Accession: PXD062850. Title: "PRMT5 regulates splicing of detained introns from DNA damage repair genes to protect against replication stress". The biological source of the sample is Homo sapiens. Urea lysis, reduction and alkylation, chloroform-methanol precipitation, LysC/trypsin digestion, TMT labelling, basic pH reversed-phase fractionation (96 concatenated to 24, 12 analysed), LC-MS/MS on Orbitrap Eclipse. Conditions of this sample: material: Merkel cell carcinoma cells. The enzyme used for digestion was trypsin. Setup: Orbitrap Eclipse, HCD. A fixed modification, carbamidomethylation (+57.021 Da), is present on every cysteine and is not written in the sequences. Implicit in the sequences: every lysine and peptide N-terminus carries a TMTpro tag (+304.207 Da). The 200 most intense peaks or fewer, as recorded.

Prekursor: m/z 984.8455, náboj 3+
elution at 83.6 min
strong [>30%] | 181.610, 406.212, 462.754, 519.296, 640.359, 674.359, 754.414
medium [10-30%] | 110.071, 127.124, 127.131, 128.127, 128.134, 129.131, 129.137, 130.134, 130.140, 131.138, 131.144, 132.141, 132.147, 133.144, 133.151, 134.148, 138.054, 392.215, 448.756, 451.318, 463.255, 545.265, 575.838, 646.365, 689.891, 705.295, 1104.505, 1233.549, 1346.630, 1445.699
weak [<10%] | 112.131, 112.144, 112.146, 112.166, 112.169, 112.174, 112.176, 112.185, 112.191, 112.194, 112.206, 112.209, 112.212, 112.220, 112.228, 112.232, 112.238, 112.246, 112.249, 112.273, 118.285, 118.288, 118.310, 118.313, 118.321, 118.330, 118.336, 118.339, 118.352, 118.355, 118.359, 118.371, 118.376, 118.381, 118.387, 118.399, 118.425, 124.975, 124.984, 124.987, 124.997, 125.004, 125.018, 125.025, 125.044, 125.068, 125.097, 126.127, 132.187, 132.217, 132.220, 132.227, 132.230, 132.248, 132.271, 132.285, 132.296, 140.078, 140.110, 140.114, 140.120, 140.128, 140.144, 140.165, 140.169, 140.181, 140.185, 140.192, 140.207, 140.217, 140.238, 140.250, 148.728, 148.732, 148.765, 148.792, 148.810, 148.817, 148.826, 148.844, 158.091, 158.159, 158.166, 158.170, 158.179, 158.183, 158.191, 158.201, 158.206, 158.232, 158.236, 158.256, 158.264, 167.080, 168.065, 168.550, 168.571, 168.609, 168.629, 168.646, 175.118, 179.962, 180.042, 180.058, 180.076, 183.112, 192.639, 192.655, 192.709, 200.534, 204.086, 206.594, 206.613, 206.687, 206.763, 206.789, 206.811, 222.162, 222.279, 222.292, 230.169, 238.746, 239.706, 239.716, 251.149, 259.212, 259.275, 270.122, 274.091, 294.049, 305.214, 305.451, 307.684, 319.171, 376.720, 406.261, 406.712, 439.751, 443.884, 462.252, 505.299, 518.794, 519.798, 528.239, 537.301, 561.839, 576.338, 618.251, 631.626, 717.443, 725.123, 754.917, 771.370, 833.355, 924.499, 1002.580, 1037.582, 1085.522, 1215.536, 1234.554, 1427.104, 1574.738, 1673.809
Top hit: TMHHLLLEVEVIEGTLQCPESGR
Est. probability: 0.99
Formula: C121[13C]7H211N33[15N]2O40S2
Cleavages seen: 18 of 22
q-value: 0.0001
Precursor neutral mass: 2951.515 Da
Residues the ladder does not order: G14-L16, P19-E20, S21-G22
Interpreted peaks: 110.071 Imm-H, 126.127 tag reporter, 127.124 tag reporter, 127.131 tag reporter, 128.127 tag reporter, 128.134 tag reporter, 129.131 tag reporter, 129.137 tag reporter, 130.134 tag reporter, 130.140 tag reporter, 131.138 tag reporter, 131.144 tag reporter, 132.141 tag reporter, 132.147 tag reporter, 133.144 tag reporter, 133.151 tag reporter, 134.148 tag reporter, 158.091 y1-NH3, 175.118 y1, 251.149 int(HL), 305.214 cleaved tag, 319.171 y3, 406.212 b4^2+, 406.261 b1, 406.712 b4^2+ 13C, 462.754 b5^2+, 463.255 b5^2+ 13C, 519.296 b6^2+, 519.798 b6^2+ 13C, 528.239 y5-NH3, 537.301 b2, 545.265 y5, 575.838 b7^2+, 576.338 b7^2+ 13C, 640.359 b8^2+, 646.365 a3, 674.359 b3, 689.891 b9^2+, 705.295 y6, 754.414 b10^2+, 754.917 b10^2+ 13C, 833.355 y7, 924.499 b5, 1037.582 b6, 1104.505 y10, 1215.536 y11-H2O, 1233.549 y11, 1234.554 y11 13C, 1346.630 y12, 1445.699 y13, 1574.738 y14, 1673.809 y15